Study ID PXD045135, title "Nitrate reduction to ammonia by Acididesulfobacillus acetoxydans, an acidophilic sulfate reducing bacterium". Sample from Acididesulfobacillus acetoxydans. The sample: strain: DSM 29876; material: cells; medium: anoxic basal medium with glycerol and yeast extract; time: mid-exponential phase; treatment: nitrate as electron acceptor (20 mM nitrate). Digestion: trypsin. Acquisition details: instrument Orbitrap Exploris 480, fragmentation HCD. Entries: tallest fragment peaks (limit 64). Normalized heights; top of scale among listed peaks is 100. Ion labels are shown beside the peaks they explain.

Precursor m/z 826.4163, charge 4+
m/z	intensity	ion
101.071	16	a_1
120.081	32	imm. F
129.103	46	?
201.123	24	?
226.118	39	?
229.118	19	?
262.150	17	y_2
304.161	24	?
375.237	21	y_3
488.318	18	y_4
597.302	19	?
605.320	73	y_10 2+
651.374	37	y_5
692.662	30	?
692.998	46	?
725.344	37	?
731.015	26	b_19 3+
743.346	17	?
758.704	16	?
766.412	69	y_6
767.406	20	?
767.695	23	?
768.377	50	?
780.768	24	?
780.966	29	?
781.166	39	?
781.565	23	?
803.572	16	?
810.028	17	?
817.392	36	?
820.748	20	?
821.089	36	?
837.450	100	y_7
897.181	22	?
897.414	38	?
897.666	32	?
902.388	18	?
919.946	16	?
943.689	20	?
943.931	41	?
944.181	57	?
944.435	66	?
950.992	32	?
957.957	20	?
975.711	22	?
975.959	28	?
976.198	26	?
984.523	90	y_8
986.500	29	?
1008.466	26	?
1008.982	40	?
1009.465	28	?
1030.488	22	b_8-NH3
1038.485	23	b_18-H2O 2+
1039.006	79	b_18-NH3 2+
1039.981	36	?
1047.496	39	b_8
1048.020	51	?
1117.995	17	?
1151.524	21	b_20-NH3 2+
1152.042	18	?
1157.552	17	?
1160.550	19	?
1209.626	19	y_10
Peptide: QQEYEKLQEIKKDGSSSDPQFADYLLSR
Assignment confidence: highly likely, 90%
Chemical formula: C144H224N38O51
Calculated mass: 3301.6103 Da
Cleavages seen: 10 of 27
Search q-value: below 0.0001